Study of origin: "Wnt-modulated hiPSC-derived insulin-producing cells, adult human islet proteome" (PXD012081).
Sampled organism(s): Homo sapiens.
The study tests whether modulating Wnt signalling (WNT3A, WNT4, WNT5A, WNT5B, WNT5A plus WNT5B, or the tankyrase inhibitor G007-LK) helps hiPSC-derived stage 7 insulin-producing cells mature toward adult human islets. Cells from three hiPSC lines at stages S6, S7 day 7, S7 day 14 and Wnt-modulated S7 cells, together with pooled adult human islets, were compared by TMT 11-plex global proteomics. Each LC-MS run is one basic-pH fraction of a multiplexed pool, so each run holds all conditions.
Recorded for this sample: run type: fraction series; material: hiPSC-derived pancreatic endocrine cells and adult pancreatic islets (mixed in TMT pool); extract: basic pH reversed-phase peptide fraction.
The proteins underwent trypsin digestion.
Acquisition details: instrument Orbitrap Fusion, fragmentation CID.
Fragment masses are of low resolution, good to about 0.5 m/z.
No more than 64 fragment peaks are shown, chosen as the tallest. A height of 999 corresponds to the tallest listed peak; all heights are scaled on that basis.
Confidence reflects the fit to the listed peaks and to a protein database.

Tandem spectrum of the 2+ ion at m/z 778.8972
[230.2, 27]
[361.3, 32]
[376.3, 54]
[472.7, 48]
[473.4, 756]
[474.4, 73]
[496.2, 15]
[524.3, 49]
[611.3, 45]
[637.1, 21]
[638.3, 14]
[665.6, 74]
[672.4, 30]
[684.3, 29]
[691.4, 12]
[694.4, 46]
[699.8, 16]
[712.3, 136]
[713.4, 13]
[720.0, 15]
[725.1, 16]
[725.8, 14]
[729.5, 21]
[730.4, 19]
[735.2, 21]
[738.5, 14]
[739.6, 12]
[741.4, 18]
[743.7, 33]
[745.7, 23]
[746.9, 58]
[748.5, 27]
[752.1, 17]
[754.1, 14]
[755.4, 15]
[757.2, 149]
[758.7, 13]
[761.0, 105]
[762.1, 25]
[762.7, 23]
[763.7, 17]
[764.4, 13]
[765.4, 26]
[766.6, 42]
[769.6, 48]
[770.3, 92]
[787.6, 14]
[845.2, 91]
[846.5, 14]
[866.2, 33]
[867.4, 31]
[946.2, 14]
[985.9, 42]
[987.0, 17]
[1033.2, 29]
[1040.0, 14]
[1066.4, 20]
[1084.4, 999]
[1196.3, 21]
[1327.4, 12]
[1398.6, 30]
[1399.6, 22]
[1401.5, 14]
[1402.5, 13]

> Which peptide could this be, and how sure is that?
[+229.1629]-MYSTPC[+57.0215]DPK[+229.1629] - secure, 99%

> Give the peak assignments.
361.3: b1 | 376.3: y1 | 473.4: y2 | 474.4: y2 M+1 | 524.3: b2 | 611.3: b3 | 694.4: b4-H2O | 712.3: b4 | 713.4: b4 M+1 | 748.5: y4 | 1084.4: b7